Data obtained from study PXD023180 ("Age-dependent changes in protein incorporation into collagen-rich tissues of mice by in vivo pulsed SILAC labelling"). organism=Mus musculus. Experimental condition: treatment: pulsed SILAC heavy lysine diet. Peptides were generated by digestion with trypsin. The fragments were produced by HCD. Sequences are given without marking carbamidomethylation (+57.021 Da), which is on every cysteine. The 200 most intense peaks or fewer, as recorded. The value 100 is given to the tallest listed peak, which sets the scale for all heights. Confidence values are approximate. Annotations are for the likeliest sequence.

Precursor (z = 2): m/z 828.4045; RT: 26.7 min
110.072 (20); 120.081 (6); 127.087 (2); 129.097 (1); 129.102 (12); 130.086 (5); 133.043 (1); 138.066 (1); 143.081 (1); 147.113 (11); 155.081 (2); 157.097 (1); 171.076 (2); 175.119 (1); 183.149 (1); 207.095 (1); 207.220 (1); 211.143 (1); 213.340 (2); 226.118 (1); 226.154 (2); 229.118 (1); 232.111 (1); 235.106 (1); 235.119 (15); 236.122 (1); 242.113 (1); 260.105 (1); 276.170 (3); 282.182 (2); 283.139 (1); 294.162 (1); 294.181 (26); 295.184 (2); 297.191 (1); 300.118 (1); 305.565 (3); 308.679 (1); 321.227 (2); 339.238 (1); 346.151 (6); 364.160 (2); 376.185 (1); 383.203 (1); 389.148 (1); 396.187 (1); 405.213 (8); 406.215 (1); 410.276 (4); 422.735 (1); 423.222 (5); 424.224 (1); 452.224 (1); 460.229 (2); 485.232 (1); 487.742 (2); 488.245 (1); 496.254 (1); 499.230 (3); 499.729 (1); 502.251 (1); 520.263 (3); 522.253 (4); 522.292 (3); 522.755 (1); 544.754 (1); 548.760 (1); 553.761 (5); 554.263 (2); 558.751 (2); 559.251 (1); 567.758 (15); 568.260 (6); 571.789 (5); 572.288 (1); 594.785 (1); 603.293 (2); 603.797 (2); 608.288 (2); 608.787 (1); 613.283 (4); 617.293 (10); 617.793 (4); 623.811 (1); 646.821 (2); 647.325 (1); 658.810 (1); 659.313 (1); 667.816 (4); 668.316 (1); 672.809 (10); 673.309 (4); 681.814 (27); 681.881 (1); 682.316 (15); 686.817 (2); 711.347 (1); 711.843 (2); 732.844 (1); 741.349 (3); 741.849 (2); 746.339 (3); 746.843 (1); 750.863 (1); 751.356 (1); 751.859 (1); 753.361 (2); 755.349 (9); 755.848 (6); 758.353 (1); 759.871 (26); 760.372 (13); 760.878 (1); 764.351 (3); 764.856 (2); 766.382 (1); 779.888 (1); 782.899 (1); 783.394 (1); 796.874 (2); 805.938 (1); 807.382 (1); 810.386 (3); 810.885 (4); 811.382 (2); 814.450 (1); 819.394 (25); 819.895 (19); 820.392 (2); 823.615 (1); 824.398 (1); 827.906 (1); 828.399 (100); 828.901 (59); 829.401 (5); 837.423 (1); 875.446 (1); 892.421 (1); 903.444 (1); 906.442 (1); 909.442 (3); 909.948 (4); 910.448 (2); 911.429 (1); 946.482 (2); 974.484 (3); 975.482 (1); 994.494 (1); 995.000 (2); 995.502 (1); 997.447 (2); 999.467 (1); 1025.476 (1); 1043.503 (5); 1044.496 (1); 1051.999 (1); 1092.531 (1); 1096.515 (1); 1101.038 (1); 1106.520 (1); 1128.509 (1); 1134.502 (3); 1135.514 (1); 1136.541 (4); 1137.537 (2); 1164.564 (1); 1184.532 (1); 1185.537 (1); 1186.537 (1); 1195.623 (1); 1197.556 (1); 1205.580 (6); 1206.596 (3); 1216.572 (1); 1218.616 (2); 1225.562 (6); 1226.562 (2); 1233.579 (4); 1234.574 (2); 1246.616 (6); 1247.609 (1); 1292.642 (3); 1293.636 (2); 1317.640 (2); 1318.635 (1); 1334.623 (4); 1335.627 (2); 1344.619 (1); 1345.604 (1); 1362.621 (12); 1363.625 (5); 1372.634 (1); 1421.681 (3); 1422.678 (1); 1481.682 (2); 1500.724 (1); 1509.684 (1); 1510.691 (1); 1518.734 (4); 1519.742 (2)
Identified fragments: 147.11: y(1), 294.18: y(2), 423.22: y(3), 522.29: y(4), 753.36: y(6), 824.40: y(7), 911.43: y(8), 1136.54: y(11), 1292.64: y(12), 646.82: y(12)++, 1421.68: y(13), 711.35: y(13)++, 1518.73: y(14), 759.87: y(14)++, 235.12: b(2), 364.16: b(3), 520.26: b(4), 903.44: b(9), 452.22: b(9)++, 974.48: b(10), 487.74: b(10)++, 1134.50: b(11), 567.76: b(11)++, 1233.58: b(12), 617.29: b(12)++, 1362.62: b(13), 681.81: b(13)++, 1509.68: b(14), 755.35: b(14)++, 129.10: y(1)-H2O, 130.09: y(1)-NH3, 276.17: y(2)-H2O, 405.21: y(3)-H2O, 1500.72: y(14)-H2O, 750.86: y(14)-H2O++, 751.36: y(14)-NH3++, 346.15: b(3)-H2O, 502.25: b(4)-H2O, 558.75: b(11)-H2O++, 608.29: b(12)-H2O++, 1344.62: b(13)-H2O, 1345.60: b(13)-NH3, 672.81: b(13)-H2O++, 746.34: b(14)-H2O++, 875.45: a(9), 946.48: a(10), 1106.52: a(11), 1205.58: a(12), 1334.62: a(13), 819.39: precursor-H2O++, 828.40: precursor++, 127.09: internal PG-CO, 143.08: internal AA, 155.08: internal PG, 226.12: internal PGA, 229.12: internal VE, 232.11: internal CV-CO, 260.11: internal CV, 376.19: internal VEF, 383.20: internal PER, 389.15: internal CVE, 110.07: immonium H, 120.08: immonium F, 133.04: immonium C(cam), 236.12: b(2) isotope, 295.18: y(2) isotope, 406.22: y(3)-H2O isotope, 424.22: y(3) isotope, 488.25: b(10)++ isotope, 559.25: b(11)-H2O++ isotope, 568.26: b(11)++ isotope, 608.79: b(12)-H2O++ isotope, 617.79: b(12)++ isotope, 647.33: y(12)++ isotope, 673.31: b(13)-H2O++ isotope, 682.32: b(13)++ isotope, 746.84: b(14)-H2O++ isotope, 751.86: y(14)-NH3++ isotope, 755.85: b(14)++ isotope, 760.37: y(14)++ isotope, 760.88: y(14)++ 2nd isotope, 819.90: precursor-H2O++ isotope, 820.39: precursor-H2O++ 2nd isotope, 828.90: precursor++ isotope, 829.40: precursor++ 2nd isotope, 975.48: b(10) isotope, 1135.51: b(11) isotope, 1137.54: y(11) isotope, 1234.57: b(12) isotope, 1293.64: y(12) isotope, 1335.63: a(13) isotope, 1363.63: b(13) isotope, 1422.68: y(13) isotope, 1510.69: b(14) isotope, 1519.74: y(14) isotope
Peptide: HPERPGASAACVEFK
Estimated probability: 0.99
Modified residues: only the fixed ones
Precursor error: +3.5 ppm
Explained intensity: 78%
Backbone bonds with an ion: 12 of 14
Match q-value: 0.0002
Organism: Mus musculus
Observed mass: 1654.794 Da